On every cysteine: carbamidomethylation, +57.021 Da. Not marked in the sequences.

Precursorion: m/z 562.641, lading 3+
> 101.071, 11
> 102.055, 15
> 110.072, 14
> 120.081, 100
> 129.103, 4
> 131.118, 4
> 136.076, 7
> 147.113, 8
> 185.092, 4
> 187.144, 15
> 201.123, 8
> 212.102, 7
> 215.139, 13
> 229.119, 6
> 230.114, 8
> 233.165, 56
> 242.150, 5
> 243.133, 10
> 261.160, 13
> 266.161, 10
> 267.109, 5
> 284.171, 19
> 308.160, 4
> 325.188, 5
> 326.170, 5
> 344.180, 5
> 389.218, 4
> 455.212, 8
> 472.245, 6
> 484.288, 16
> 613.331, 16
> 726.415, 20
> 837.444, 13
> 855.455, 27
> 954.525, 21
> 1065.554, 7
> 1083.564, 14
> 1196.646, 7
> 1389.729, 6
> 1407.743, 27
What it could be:
  FLQTLEVELESLHK - 99%
Modified residues: none
Formula: C77H124N18O24
Monoisotopic mass: 1684.9036 Da
Matched intensity: 91%
Bond coverage: 11 of 13
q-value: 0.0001
Protein: Si:ch211-243g18.2 (si:ch211-243g18.2, F6P9S6)
Protein's organism: Danio rerio
Explained peaks: 101.07 Imm-Q, 102.06 Imm-E, 110.07 Imm-H, 120.08 Imm-F, 129.10 y1-H2O+, 147.11 y1+, 187.14 TL-CO internal, 201.12 SL internal, 212.10 QT-H2O internal, 215.14 TL internal, 229.12 EV internal, 230.11 QT internal, 233.17 a2+, 242.15 LQ internal, 243.13 LE internal, 261.16 b2+, 266.16 y2-H2O+, 284.17 y2+, 326.17 TLE-H2O internal, 344.18 TLE internal, 389.22 b3+, 484.29 y4+, 613.33 y5+, 726.42 y6+, 837.44 y7-H2O+, 855.46 y7+, 954.53 y8+, 1065.55 y9-H2O+, 1083.56 y9+, 1196.65 y10+, 1407.74 y12-H2O+

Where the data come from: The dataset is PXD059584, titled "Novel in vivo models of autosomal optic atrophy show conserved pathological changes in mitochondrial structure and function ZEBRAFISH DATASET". The origin of the sample is Danio rerio. 25 larval heads lysed in LYSE buffer with beads and sonication; iST kit (PreOmics) digestion; C18 nano-LC (Ultimate 3000 RSLCnano) on Q Exactive, HCD; MaxQuant label-free quantification. Sample details: material: larval heads. Proteolysis: trypsin. The data come from Q Exactive. Note that fragments of known charge are reported as if singly charged.